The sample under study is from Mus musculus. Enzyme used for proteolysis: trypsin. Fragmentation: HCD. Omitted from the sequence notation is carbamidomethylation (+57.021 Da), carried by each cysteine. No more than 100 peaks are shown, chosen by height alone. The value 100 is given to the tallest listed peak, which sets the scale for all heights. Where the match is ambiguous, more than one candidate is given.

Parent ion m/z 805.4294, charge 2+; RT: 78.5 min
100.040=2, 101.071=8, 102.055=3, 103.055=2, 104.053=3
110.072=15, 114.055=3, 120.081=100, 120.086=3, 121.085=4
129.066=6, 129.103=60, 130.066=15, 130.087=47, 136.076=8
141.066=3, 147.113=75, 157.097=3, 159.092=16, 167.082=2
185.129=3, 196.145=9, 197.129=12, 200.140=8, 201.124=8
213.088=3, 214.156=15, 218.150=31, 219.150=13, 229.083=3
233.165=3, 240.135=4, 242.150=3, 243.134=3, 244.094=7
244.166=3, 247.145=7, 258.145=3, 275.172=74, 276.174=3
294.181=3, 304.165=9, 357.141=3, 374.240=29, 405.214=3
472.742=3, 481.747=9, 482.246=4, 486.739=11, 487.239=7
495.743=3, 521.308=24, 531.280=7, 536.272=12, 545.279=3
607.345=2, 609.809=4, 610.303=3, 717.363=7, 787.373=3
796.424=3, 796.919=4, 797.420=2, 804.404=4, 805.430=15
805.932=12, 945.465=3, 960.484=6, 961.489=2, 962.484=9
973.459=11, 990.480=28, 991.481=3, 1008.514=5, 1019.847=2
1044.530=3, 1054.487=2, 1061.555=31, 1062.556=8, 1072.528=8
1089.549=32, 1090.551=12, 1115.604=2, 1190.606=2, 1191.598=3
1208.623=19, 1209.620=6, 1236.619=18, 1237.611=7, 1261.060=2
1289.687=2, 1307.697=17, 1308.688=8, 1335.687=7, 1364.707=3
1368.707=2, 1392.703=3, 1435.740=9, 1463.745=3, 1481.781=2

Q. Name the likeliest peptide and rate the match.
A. QLGFRDSWVFVGAK
Estimated confidence: near certain
Could also be: n/a

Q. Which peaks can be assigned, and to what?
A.
m/z 101.071: a1
m/z 120.081: F immonium
m/z 121.085: F immonium iso1
m/z 129.066: internal GA
m/z 129.103: y1-H2O
m/z 130.087: y1-NH3
m/z 147.113: y1
m/z 157.097: internal VG
m/z 159.092: W immonium
m/z 200.140: y2-H2O
m/z 201.124: y2-NH3
m/z 214.156: a2
m/z 218.150: y2
m/z 219.150: internal VF-CO
m/z 242.150: b2
m/z 247.145: internal VF
m/z 258.145: y3-NH3
m/z 275.172: y3
m/z 276.174: y3 iso1
m/z 304.165: internal FVG
m/z 374.240: y4
m/z 486.739: b8-H2O^2
m/z 487.239: b8-H2O^2 iso1
m/z 495.743: b8^2
m/z 521.308: y5
m/z 536.272: b9-H2O^2
m/z 545.279: b9^2
m/z 609.809: b10-H2O^2
m/z 717.363: b6
m/z 787.373: b7-NH3
m/z 796.424: precursor-H2O^2
m/z 796.919: precursor-NH3^2
m/z 797.420: precursor-NH3^2 iso1
m/z 805.430: precursor^2
m/z 805.932: precursor^2 iso1
m/z 962.484: a8
m/z 973.459: b8-NH3
m/z 990.480: b8
m/z 991.481: b8 iso1
m/z 1008.514: y9
m/z 1061.555: a9
m/z 1062.556: a9 iso1
m/z 1072.528: b9-NH3
m/z 1089.549: b9
m/z 1090.551: b9 iso1
m/z 1208.623: a10
m/z 1209.620: a10 iso1
m/z 1236.619: b10
m/z 1307.697: a11
m/z 1335.687: b11
m/z 1364.707: a12
m/z 1368.707: y12
m/z 1392.703: b12
m/z 1463.745: b13
m/z 1481.781: y13